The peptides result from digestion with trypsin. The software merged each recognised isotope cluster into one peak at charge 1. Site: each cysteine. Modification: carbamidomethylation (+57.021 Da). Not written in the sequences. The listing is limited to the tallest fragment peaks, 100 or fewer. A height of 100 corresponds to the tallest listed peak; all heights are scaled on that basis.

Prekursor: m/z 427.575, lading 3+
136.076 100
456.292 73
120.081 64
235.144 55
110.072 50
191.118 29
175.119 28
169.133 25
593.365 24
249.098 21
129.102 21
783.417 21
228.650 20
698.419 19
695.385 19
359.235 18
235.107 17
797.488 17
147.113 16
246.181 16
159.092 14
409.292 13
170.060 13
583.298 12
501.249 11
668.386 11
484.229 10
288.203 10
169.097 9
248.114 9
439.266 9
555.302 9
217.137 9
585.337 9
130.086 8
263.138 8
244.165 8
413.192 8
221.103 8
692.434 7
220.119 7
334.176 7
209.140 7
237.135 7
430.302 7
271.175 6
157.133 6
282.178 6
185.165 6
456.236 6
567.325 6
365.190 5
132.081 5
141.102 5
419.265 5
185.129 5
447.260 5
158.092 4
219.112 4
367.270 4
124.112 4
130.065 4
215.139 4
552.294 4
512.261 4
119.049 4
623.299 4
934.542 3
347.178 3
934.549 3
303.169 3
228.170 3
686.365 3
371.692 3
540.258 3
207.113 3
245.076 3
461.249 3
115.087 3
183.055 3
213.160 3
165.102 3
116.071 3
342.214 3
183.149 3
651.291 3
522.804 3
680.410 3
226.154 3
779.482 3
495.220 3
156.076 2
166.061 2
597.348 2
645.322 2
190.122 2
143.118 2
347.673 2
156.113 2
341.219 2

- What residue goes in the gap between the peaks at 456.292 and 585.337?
  Gap of 129.045 observed, consistent with residue mass 129.043 for glutamate (E).

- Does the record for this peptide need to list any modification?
  No reportable modification.

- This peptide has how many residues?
  Its length is 11 residues.

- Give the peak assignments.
  imm. H (110.07) | imm. F (120.08) | y1-NH3 (158.09) | y1 (175.12) | a2 (191.12) | b2 (219.11) | y4^2 (228.65) | y2-NH3 (271.18) | y2 (288.20) | y3-NH3 (342.21) | internal QHV (365.19) | internal FQH (413.19) | y4-NH3 (439.27) | a4 (456.24) | y4 (456.29) | b4 (484.23) | internal FQHV (512.26) | y9-H2O^2 (522.80) | a5 (555.30) | y5-H2O (567.33) | b5 (583.30) | y5 (585.34) | y6-H2O (680.41) | y6 (698.42) | y7-H2O (779.48) | y7 (797.49) | y8 (934.55)

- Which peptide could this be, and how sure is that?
  AFQHVLEPALR
Estimated probability: 99%

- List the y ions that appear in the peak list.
  y1, y2, y4, y5, y6, y7 and y8.

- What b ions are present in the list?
  b2, b4 and b5.

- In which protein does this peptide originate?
  Elongation factor 1-gamma (LOC118267505, A0A9R0EJ91, Spodoptera frugiperda), residues 196 to 206 (shared; other genes: 1).